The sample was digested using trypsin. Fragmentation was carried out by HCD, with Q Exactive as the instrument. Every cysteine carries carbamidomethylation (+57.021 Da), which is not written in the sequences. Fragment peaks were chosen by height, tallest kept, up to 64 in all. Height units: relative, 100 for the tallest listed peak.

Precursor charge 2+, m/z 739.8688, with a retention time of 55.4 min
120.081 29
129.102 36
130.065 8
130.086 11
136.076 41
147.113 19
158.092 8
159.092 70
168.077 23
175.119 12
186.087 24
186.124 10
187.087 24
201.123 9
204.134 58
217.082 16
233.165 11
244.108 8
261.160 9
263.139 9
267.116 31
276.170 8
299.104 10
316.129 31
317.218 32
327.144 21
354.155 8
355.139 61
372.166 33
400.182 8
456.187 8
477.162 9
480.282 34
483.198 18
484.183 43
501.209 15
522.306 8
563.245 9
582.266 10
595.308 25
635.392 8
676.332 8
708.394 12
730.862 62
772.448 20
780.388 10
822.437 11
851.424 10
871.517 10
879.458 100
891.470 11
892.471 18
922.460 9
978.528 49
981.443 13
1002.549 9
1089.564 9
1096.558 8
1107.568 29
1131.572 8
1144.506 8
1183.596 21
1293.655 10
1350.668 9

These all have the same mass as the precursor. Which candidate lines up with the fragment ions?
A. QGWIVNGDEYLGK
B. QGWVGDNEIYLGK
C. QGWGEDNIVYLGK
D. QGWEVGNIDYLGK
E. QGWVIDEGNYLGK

Answer: D, QGWEVGNIDYLGK.

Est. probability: 0.99
Peak identities: 129.102 [y1-H2O] | 130.086 [y1-NH3] | 136.076 [imm(Y)] | 147.113 [y1] | 158.092 [a2] | 159.092 [imm(W)] | 168.077 [b2-H2O] | 186.087 [b2] | 186.124 [y2-H2O] | 204.134 [y2] | 244.108 [int GW] | 316.129 [int WE] | 317.218 [y3] | 354.155 [b3-H2O] | 355.139 [b3-NH3] | 372.166 [b3] | 400.182 [int EVGN] | 480.282 [y4] | 483.198 [b4-H2O] | 484.183 [b4-NH3] | 501.209 [b4] | 582.266 [b5-H2O] | 595.308 [y5] | 708.394 [y6] | 730.862 [precursor-H2O++] | 822.437 [y7] | 879.458 [y8] | 978.528 [y9] | 981.443 [b9-H2O] | 1089.564 [y10-H2O] | 1107.568 [y10] | 1144.506 [b10-H2O] | 1293.655 [y11] | 1350.668 [y12]